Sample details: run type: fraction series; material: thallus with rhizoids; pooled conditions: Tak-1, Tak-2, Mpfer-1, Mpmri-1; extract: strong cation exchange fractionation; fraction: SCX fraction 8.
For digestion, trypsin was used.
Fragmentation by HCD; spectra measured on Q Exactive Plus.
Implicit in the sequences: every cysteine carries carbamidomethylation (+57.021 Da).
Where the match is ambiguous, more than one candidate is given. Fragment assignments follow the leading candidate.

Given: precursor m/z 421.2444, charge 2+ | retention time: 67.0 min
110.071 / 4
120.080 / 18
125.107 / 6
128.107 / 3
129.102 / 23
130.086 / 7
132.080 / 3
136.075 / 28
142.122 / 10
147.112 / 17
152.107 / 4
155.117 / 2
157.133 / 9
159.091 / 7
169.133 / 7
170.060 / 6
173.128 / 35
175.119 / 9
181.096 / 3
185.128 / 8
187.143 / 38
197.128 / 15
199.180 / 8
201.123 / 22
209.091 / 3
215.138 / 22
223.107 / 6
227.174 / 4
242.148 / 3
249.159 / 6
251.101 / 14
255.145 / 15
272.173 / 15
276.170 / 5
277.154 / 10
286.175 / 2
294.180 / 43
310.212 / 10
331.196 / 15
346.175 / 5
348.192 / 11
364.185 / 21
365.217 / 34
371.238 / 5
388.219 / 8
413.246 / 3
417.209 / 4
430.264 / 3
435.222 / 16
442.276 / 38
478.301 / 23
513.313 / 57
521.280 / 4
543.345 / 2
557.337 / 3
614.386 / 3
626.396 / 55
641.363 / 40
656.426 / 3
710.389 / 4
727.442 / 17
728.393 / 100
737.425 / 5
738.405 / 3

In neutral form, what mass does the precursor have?
840.474 Da, calculated as (m/z − 1.00728) × 2.

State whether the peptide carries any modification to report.
Modifications to report: none.

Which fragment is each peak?
- 147.11: y1
- 294.18: y2
- 365.22: y3
- 478.30: y4
- 641.36: y5
- 728.39: y6
- 201.12: b2
- 364.19: b3
- 129.10: y1-H2O
- 130.09: y1-NH3
- 276.17: y2-H2O
- 277.15: y2-NH3
- 348.19: y3-NH3
- 710.39: y6-H2O
- 346.18: b3-H2O
- 173.13: a2
- 157.13: internal LA-CO
- 185.13: internal LA
- 223.11: internal SY-CO
- 251.10: internal SY
- 435.22: internal SYLA
- 120.08: immonium F
- 136.08: immonium Y

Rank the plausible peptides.
ISYLAFK (0.99)
Probable co-eluting peptide: LTLAGLPR [z=2] - y1 175.12, b2 215.14, y2 272.17, y4 442.28, y5 513.31, y6 626.40, y7 727.44